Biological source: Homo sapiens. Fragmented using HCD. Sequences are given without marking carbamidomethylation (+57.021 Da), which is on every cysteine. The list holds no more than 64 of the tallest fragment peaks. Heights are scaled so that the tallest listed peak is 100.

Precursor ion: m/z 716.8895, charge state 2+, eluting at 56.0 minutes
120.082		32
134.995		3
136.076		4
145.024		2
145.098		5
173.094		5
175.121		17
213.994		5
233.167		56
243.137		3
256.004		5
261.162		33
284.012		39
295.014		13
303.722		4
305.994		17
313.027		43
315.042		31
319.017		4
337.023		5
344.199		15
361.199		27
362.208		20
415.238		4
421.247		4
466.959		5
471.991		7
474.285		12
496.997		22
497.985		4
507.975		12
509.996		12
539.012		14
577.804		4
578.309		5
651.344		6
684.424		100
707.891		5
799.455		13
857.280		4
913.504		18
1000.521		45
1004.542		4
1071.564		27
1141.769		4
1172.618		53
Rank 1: LFTASNDPLLWR
Match confidence: very high
Error: +9.3 ppm
Share of listed intensity explained: 65%
Cleavages seen: 9 of 11
Species: Homo sapiens
Identified fragments: [(120.082, "immonium F"), (145.098, "int. TA-CO"), (173.094, "int. TA"), (175.121, "y(1)"), (233.167, "a(2)"), (261.162, "b(2)"), (344.199, "b(3)-H2O"), (361.199, "y(2)"), (362.208, "b(3)"), (415.238, "b(4)-H2O"), (474.285, "y(3)"), (577.804, "y(10)-H2O++"), (578.309, "y(10)-H2O++ isotope"), (651.344, "y(11)-H2O++"), (684.424, "y(5)"), (707.891, "precursor-H2O++"), (799.455, "y(6)"), (913.504, "y(7)"), (1000.521, "y(8)"), (1071.564, "y(9)"), (1172.618, "y(10)")]